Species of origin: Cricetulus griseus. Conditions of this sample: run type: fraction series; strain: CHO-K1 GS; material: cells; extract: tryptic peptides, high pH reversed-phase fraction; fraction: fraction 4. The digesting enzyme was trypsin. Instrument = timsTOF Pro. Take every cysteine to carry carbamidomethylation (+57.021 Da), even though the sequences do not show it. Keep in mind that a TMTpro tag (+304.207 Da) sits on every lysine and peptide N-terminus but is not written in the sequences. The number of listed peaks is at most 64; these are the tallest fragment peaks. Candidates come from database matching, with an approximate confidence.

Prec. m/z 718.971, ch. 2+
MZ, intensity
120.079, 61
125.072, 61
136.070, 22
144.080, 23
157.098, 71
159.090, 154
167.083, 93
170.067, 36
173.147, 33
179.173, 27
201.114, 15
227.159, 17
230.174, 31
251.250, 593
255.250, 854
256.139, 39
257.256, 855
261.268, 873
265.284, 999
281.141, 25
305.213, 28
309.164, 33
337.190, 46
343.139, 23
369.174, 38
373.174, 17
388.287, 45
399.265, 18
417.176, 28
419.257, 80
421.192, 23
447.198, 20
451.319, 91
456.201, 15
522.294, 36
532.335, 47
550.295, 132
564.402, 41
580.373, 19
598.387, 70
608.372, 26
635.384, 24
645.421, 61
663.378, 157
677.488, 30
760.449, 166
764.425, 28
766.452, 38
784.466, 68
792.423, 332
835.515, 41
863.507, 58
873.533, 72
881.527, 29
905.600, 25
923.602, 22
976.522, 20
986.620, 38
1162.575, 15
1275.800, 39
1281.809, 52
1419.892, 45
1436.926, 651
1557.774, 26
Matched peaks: precursor (1436.926); b4 (760.449); y1 (451.319); b1 (419.257); b5 (873.533); b3 (645.421); b2 (532.335); y2 (564.402); b6 (986.620); y3 (677.488); intact tag (305.213); y5 (905.600)
Best candidate: NLLDILK [45%]; NILDLLK [45%]
Neutral mass: 1435.927 Da